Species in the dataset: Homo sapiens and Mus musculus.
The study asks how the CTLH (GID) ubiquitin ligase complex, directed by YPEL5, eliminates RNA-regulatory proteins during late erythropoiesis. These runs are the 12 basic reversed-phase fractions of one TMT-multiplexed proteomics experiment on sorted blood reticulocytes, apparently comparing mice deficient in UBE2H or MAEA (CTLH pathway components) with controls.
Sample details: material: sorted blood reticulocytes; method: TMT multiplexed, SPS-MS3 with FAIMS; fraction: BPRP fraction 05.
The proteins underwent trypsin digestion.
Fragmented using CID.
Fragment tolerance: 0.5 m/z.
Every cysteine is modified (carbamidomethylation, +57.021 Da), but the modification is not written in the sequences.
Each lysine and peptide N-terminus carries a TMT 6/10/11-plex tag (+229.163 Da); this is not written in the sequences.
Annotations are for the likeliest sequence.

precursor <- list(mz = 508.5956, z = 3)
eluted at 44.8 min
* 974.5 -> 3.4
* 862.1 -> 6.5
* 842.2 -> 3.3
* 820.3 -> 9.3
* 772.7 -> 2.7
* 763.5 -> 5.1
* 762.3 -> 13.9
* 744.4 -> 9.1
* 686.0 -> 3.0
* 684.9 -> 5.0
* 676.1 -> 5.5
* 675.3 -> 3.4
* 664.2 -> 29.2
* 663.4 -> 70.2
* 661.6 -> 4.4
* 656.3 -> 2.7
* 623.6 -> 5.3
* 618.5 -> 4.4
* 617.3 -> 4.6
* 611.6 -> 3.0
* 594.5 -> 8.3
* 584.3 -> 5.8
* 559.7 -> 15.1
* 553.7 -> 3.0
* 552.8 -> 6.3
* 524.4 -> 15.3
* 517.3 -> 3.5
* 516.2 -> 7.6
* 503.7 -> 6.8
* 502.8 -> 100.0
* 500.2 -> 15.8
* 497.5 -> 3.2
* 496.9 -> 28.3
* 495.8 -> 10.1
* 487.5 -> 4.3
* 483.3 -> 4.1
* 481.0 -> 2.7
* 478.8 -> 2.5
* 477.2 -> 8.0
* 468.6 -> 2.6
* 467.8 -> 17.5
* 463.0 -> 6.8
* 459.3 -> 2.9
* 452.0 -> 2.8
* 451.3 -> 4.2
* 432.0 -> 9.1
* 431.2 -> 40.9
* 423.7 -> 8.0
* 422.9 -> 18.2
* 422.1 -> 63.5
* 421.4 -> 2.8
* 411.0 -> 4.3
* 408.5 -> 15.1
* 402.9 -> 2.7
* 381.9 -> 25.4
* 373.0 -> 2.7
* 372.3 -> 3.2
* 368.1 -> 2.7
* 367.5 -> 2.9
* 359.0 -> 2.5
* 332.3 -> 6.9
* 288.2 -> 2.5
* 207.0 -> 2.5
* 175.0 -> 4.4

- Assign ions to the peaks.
  175.0 [y1] | 288.2 [y2] | 516.2 [y4] | 663.4 [y5] | 332.3 [y5^2] | 431.2 [b6^2] | 422.1 [b6-18^2] | 495.8 [b7-18^2] | 381.9 [y6^2 or b5^2] | 744.4 [b5-18 or y6-18] | 762.3 [y6 or b5] | 502.8 [precursor-18^3] | 517.3 [y4 iso1] | 664.2 [y5 iso1]

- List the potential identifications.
  EMGNTVM[Oxidation]DIIR (very likely)

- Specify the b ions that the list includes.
  b6.